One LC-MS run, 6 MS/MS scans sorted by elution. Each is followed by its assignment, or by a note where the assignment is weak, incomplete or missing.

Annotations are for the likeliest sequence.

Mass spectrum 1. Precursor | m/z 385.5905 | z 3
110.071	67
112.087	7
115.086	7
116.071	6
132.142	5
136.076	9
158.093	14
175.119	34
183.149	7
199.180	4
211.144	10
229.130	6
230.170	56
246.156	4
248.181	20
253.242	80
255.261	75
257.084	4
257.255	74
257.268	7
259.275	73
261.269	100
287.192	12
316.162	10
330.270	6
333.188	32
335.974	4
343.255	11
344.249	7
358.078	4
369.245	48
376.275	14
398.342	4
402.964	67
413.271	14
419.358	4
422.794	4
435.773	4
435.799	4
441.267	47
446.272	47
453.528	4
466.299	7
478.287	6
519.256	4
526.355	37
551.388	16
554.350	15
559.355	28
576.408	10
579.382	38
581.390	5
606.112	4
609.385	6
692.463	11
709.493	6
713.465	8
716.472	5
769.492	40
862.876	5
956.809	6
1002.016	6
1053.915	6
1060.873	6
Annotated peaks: R-NH3 immonium 112.087, y(1)-NH3 158.093, y(1) 175.119, y(2)-NH3 229.130, intact tag 230.170, y(2) 246.156, y(3)-NH3 316.162, y(3) 333.188, y(4) 446.272, b(2)-NH3 466.299, y(5) 559.355, b(3)-NH3 579.382, b(4)-NH3 692.463, b(4) 709.493, y(7) 769.492
Top hit: [+229.1629]-RPLIISAR
Chance of being right: 0.98

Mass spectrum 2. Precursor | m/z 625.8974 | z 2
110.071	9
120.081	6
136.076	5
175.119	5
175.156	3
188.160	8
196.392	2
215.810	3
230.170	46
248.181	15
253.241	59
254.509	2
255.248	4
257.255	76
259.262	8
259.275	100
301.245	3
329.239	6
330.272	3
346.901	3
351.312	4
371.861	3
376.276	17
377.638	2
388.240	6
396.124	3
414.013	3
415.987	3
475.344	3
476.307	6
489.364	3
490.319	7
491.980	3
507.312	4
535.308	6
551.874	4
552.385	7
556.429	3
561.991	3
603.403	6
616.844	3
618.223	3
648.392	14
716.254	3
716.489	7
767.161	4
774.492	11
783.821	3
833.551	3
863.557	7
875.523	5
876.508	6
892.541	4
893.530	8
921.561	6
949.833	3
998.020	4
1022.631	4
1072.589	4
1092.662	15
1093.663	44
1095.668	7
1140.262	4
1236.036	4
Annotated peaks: F immonium 120.081, intact tag 230.170, y(1) 376.276, b(2) 388.240, y(2) 490.319, a(3) 507.312, b(3) 535.308, y(3) 603.403, b(4) 648.392, y(4) 716.489, y(5) 863.557, b(6) 875.523
Top hit: [+229.1629]-GTFLLNK[+229.1629]
Chance of being right: 0.30
Not ruled out: [+229.1629]-GTFIINK[+229.1629] (prob. 0.30); none of these (prob. 0.40)

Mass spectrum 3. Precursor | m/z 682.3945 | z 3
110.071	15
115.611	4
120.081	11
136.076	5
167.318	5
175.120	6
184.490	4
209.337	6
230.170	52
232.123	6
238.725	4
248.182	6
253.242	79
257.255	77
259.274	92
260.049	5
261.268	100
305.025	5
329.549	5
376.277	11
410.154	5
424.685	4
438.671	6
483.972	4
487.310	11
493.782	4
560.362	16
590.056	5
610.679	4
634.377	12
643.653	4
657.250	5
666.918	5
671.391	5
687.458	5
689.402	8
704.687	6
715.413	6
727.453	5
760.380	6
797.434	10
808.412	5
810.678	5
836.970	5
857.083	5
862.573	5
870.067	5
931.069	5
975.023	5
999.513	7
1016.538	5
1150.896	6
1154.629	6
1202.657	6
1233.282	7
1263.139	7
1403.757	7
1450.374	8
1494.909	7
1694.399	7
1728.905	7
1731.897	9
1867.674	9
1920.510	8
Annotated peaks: F immonium 120.081, Y immonium 136.076, intact tag 230.170, y(1) 376.277, b(3) 487.310, y(3) 560.362, b(4) 634.377, y(4)-H2O 671.391, y(4) 689.402, b(5) 797.434, b(7) 999.513
Top hit: [+229.1629]-GSIFYAMK[+229.1629]EPSK[+229.1629]
Chance of being right: 0.90

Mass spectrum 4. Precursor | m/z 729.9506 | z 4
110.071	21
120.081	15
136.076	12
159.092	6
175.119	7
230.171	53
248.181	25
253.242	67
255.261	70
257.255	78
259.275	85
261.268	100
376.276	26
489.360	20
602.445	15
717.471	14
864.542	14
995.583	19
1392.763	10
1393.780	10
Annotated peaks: F immonium 120.081, intact tag 230.171, y(1) 376.276, y(2) 489.360, y(3) 602.445, y(4) 717.471, y(5) 864.542, y(6) 995.583
Top hit: [+229.1629]-K[+229.1629]EPVVVGK[+229.1629]PNSVMFDLLK[+229.1629]
Chance of being right: 0.90

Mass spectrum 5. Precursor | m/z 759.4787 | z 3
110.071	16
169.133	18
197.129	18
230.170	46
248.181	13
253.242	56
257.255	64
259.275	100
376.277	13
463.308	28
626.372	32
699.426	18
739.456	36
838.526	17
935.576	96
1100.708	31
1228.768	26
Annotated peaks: internal-PV-CO 169.133, internal-PV 197.129, intact tag 230.170, y(1) 376.277, y(2) 463.308, y(3) 626.372, y(4) 739.456, y(5) 838.526, y(6) 935.576, b(6) 1100.708, b(7) 1228.768
Top hit: [+229.1629]-AK[+229.1629]LLTDQIPVLYSK[+229.1629]
Chance of being right: 0.99

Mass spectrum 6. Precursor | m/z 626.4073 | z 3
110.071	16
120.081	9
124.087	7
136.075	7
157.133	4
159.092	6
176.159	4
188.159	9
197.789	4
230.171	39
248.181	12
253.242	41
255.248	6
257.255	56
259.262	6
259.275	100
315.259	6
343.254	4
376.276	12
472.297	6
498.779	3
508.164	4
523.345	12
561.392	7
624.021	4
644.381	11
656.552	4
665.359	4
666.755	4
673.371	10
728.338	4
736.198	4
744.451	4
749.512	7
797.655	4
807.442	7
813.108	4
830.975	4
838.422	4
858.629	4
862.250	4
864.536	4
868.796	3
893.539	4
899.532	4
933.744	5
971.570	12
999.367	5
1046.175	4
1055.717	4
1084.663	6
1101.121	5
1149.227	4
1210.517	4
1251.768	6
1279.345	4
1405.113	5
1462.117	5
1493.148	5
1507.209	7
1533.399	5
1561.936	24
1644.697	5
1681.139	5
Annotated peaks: F immonium 120.081, intact tag 230.171, a(1) 315.259, b(1) 343.254, y(1) 376.276, b(2) 472.297, y(2) 523.345, y(4) 749.512, y(5) 864.536
Top hit: [+229.1629]-LEALK[+229.1629]DIIFK[+229.1629]
Chance of being right: 0.80
Not ruled out: none of these (prob. 0.20)

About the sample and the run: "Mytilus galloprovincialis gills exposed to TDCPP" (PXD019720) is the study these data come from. Sample organism: Mytilus galloprovincialis. Experimental condition: run type: fraction series; material: gills; mixed conditions: control, solvent control (acetone) and TDCPP 10 µg/L at 7 and 28 days; extract: high pH reversed-phase peptide fraction; fraction: fraction 8. Cleavage enzyme: trypsin. The experiment used LTQ Orbitrap Elite as its mass spectrometer.